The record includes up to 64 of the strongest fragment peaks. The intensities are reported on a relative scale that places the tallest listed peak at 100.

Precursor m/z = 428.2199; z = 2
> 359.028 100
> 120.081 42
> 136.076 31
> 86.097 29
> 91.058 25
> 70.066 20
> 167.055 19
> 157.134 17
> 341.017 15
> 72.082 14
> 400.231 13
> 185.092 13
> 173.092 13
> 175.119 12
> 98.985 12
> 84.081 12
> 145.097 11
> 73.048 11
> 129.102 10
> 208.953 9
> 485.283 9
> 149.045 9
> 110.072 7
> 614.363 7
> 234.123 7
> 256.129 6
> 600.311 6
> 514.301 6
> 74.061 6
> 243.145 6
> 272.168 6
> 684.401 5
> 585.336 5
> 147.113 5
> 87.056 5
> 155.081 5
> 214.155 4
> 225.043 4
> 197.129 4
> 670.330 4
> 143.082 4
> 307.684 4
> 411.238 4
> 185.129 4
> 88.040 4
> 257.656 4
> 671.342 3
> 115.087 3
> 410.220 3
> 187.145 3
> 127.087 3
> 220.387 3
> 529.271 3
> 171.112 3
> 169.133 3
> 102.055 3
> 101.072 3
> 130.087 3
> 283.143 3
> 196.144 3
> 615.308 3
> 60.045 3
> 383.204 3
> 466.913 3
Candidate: [+42.0106]-AAAAEPGAR - 90%
Modifications: acetylation on the N-terminus
Formula: C35H58N12O13
Theoretical neutral mass: 854.4246 Da
Organism: Homo sapiens
Precursor neutral mass: 854.425 Da
Order not fixed by the main ion series: A1-A2, P6-A8
Assigned peaks: 70.066 -> P immonium; 102.055 -> E immonium; 175.119 -> y1+; 185.092 -> b2+; 256.129 -> b3+; 383.204 -> y4-NH3+; 400.231 -> y4+; 529.271 -> y5+; 600.311 -> y6+; 671.342 -> y7+

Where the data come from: Taxonomy: Homo sapiens. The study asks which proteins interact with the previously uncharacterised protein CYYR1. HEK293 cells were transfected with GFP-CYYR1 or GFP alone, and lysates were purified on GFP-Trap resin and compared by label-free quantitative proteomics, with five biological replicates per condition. GFP-Trap pull-down from transfected HEK293 lysates, on-bead trypsin/LysC digestion, C18 StageTip desalting; nanoLC (50 cm C18, 91 min gradient) on Q Exactive HF-X, data-dependent top-20 HCD, label-free quantification. Sample conditions: strain: HEK293; material: cell lysate; extract: GFP-Trap affinity pull-down. Peptides were produced with trypsin as the protease. The mass spectrometer used was Q Exactive HF-X, with HCD as the fragmentation method.